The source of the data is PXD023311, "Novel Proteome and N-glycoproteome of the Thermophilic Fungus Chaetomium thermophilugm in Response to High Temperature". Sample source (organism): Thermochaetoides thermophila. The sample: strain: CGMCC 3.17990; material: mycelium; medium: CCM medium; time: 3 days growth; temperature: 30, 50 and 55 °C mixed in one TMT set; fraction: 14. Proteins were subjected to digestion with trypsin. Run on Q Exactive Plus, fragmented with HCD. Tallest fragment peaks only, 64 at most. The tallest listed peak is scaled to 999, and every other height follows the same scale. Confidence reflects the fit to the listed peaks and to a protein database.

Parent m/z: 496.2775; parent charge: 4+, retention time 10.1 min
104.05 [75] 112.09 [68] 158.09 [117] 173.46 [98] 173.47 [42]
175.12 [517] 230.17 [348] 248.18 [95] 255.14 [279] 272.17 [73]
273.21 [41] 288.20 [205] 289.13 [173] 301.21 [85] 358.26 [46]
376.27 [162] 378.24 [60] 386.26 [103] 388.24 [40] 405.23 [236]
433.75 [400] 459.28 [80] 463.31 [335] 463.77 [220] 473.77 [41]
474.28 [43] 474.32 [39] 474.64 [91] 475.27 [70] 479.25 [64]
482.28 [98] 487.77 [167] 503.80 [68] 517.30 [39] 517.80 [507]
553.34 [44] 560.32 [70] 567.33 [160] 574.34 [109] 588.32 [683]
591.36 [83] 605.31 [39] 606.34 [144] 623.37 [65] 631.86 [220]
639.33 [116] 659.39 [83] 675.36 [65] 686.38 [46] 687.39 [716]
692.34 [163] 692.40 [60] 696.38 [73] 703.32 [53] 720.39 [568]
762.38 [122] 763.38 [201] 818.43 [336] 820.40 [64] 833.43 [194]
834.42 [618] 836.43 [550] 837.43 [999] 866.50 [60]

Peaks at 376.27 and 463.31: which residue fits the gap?
gap=87.04; residue=serine (S); residue mass=87.03

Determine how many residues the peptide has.
Number of residues: 14.

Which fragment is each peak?
112.09 immonium R-NH3, 230.17 whole tag, 358.26 y1-H2O, 376.27 y1, 433.75 b6^2, 463.31 y2, 482.28 b7^2, 517.80 b8^2, 567.33 b9^2, 574.34 y3-NH3, 591.36 y3, 631.86 b10^2, 696.38 b11^2, 866.50 b6

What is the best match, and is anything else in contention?
(+229.16)-RPSAPQPAVEEQSK(+229.16) - highly likely, 90%